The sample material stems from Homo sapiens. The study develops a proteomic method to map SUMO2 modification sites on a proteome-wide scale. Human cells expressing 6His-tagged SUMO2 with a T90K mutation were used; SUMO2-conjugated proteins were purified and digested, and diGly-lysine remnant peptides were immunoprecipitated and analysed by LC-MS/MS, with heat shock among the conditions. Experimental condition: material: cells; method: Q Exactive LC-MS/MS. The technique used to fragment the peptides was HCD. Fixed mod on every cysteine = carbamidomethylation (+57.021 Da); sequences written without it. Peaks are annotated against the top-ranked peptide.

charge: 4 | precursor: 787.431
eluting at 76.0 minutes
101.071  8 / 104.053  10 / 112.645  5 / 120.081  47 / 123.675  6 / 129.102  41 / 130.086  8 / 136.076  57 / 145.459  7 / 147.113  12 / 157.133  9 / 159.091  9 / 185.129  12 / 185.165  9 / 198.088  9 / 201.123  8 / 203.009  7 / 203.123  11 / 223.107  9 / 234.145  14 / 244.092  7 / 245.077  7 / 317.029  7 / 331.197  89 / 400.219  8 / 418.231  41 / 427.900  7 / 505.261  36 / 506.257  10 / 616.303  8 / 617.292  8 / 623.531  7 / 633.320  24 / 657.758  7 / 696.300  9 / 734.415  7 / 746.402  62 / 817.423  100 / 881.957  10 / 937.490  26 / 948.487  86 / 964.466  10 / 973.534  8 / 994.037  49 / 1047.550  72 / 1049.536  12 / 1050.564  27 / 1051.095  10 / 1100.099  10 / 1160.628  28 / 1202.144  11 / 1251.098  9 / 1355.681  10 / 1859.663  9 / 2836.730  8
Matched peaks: 147.11 y1 +K; 234.15 y2 +S; 331.20 y3 +P; 418.23 y4 +S; 505.26 y5 +S; 633.32 y6 +Q; 746.40 y7 +I; 948.49 y9 +MA; 1047.55 y10 +V; 1160.63 y11 +I; 937.49 b17++; 994.04 b18++ +L; 1050.56 b19++ +I; 1100.10 b20++ +V; 129.10 y1-H2O; 130.09 y1-NH3; 400.22 y4-H2O; 616.30 y6-NH3; 157.13 internal-IA-CO; 185.13 internal-IA; 101.07 Q immonium; 104.05 M immonium; 136.08 Y immonium
Candidate sequences:
1. ASSGLRRPEKPPYSYIALIVMAIQSSPSK 90%
Modifications: none
Chemical formula: C141H232N38O41S
Calculated monoisotopic mass: 3145.6958 Da
Matched intensity: 65%
Protein match: Forkhead box protein F2 (FOXF2, Q12947)
Protein positions: 91-119
Taxon: Homo sapiens
Observed mass: 3145.695 Da
Order taken from the database: A1-A17, M21-A22